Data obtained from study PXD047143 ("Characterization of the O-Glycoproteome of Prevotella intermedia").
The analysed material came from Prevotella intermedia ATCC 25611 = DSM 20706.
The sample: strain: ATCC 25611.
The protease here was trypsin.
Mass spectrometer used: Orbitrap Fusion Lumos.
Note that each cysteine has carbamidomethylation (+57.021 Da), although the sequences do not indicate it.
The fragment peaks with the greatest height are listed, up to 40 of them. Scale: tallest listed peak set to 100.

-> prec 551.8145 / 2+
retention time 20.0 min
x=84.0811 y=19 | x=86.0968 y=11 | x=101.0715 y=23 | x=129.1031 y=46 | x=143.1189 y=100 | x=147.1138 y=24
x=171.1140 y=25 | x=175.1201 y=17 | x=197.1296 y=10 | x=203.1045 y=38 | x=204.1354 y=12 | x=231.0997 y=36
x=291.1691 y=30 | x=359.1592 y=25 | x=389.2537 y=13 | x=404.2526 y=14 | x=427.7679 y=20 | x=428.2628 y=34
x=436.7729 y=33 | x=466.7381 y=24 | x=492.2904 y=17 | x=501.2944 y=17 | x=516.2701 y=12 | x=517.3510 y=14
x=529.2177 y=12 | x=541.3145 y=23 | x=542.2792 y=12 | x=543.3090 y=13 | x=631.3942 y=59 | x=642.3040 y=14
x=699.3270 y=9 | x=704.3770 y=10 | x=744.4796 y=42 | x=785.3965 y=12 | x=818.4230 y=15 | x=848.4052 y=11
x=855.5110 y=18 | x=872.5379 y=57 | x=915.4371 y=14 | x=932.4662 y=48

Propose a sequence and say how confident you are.
TEQINKTLR, 0.99

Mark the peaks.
{"y5": 631.3942, "y7": 872.5379, "y6": 744.4796, "a2": 203.1045, "b2": 231.0997, "y7-NH3^2+": 428.2628, "y7^2+": 436.7729, "b3": 359.1592, "immonium Q": 101.0715, "y7-H2O^2+": 427.7679, "immonium K-NH3": 84.0811, "y7-NH3": 855.5110, "y8^2+": 501.2944, "y1": 175.1201, "y8-H2O^2+": 492.2904, "y4": 517.3510, "prec-NH3^2+": 543.3090, "y3": 389.2537, "immonium L/I": 86.0968}
Probably co-isolated: AVNNYHISGK/2 at m/z 551.78, with y1 147.1138, b2 171.1140, y2 204.1354, y3 291.1691, y4 404.2526, y5 541.3145, b6 699.3270, y6 704.3770, y7 818.4230, y8 932.4662